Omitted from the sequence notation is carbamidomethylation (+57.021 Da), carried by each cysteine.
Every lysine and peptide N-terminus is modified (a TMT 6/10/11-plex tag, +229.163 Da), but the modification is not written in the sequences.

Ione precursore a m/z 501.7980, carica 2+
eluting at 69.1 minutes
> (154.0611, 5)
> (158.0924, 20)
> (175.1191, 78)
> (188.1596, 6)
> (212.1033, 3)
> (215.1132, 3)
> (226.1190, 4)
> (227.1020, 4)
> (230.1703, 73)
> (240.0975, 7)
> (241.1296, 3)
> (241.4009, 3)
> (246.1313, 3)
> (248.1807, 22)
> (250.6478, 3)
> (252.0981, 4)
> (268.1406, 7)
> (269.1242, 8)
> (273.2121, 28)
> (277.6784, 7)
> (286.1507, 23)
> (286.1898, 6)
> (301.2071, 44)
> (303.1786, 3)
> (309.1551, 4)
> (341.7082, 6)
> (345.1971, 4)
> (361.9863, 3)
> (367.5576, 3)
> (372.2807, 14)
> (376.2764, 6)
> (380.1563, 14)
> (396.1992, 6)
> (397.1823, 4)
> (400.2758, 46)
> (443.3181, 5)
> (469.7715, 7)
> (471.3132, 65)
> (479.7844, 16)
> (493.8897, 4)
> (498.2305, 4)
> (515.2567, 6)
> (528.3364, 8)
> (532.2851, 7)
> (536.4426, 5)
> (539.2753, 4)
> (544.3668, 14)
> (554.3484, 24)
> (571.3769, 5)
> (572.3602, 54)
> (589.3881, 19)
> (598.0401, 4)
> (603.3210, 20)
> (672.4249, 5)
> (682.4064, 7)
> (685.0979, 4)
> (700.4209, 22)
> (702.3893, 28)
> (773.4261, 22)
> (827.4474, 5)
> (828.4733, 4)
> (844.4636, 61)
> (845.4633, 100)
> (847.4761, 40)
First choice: AVATQQR, probability 0.99
Mods: only the fixed ones
Chemical formula: C39[13C]4H76N13[15N]O13
Calculated monoisotopic mass: 1001.5821 Da
Bond coverage: 6 of 6
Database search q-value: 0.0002
Protein match: Trafficking protein particle complex subunit 12 (TRAPPC12, Q8WVT3)
Location: 322-328
Species: Homo sapiens
Fragment matches: 175.1191: y1; 303.1786: y2; 532.2851: y4; 603.3210: y5; 702.3893: y6; 301.2071: b1; 400.2758: b2; 471.3132: b3; 572.3602: b4; 700.4209: b5; 828.4733: b6; 158.0924: y1-NH3; 286.1507: y2-NH3; 515.2567: y4-NH3; 554.3484: b4-H2O; 682.4064: b5-H2O; 273.2121: a1; 372.2807: a2; 443.3181: a3; 544.3668: a4; 672.4249: a5; 230.1703: whole tag

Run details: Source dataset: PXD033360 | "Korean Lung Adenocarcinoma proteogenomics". The sample under study is from Homo sapiens. Recorded for this sample: material: lung tissue; clinical group: never-smoker lung adenocarcinoma without EGFR or ALK alteration; extract: tryptic peptides, high-pH reversed-phase fraction, global proteome; fraction: 10. Digestion was done with trypsin. Fragmentation by HCD; spectra measured on Q Exactive.